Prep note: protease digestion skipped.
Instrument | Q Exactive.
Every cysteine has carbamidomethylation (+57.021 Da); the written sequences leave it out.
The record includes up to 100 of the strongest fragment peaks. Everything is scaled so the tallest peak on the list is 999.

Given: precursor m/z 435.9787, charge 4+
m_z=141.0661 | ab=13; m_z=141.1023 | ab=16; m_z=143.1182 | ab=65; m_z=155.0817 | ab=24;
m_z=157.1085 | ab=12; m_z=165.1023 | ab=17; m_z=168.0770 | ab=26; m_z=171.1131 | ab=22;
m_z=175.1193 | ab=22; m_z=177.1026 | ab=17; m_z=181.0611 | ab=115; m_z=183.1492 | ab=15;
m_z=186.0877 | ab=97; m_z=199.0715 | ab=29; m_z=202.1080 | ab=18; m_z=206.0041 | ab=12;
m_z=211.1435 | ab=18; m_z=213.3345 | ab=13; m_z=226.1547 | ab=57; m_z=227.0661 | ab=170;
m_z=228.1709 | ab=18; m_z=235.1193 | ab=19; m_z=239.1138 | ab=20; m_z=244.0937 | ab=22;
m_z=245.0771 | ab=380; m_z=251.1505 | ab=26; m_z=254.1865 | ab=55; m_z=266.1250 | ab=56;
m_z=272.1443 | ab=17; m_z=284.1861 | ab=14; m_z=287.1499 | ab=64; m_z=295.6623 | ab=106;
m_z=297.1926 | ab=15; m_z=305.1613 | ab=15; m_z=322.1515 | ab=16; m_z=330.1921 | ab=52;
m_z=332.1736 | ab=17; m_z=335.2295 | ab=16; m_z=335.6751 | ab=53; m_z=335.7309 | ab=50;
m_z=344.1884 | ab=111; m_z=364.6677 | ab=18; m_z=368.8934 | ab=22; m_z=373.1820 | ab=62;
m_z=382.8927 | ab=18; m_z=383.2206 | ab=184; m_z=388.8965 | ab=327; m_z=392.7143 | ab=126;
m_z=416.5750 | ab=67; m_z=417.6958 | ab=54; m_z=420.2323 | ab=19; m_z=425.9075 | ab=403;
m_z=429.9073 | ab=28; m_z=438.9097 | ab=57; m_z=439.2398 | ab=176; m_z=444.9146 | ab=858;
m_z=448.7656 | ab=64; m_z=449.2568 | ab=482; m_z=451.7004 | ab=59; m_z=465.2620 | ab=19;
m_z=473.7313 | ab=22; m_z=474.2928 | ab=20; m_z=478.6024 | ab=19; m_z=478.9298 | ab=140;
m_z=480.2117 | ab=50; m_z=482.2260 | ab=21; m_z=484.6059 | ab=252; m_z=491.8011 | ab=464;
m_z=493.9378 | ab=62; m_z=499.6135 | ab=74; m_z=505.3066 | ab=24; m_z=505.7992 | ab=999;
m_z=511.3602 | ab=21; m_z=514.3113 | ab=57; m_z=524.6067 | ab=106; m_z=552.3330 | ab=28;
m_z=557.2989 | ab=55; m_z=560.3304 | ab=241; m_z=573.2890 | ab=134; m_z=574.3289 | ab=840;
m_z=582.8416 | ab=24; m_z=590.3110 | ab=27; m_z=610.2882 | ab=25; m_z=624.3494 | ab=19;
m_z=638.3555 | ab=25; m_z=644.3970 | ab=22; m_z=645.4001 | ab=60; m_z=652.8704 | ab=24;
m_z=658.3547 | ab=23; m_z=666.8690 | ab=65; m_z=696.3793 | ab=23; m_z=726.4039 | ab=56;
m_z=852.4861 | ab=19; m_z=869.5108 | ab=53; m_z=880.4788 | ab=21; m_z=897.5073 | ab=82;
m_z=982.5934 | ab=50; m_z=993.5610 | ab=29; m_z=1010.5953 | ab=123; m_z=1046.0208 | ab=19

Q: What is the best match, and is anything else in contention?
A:
1) RRYNPPIIHQGFQD: confident

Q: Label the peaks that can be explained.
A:
ion	m/z
b2++	157.1085
int PI-CO	183.1492
int QG	186.0877
int PI	211.1435
y2-H2O	244.0937
y2-NH3	245.0771
int IH	251.1505
int HQ	266.1250
b4-NH3++	287.1499
b4++	295.6623
b5-NH3++	335.6751
b5++	344.1884
b9+++	383.2206
b6++	392.7143
b10+++	425.9075
b11+++	444.9146
b7++	449.2568
b12+++	493.9378
b8++	505.7992
b4-NH3	573.2890
b9++	574.3289
b4	590.3110
b10++	638.3555
b11-NH3++	658.3547
b11++	666.8690
a7	869.5108
b7-NH3	880.4788
b7	897.5073
a8	982.5934
b8-NH3	993.5610
b8	1010.5953

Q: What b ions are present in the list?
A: b2, b4, b5, b6, b7, b8, b9, b10, b11 and b12.

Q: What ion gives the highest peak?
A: m/z: 505.7992 | Ion: b8++ | Description: the first 8 residues (RRYNPPII), charge 2+

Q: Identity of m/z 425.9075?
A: The annotation at m/z 425.9075 is b10+++, which stands for the first 10 residues (RRYNPPIIHQ), charge 3+.

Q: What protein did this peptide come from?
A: C-C motif chemokine 6 (Ccl6, P27784, Mus musculus), residues 32 to 45.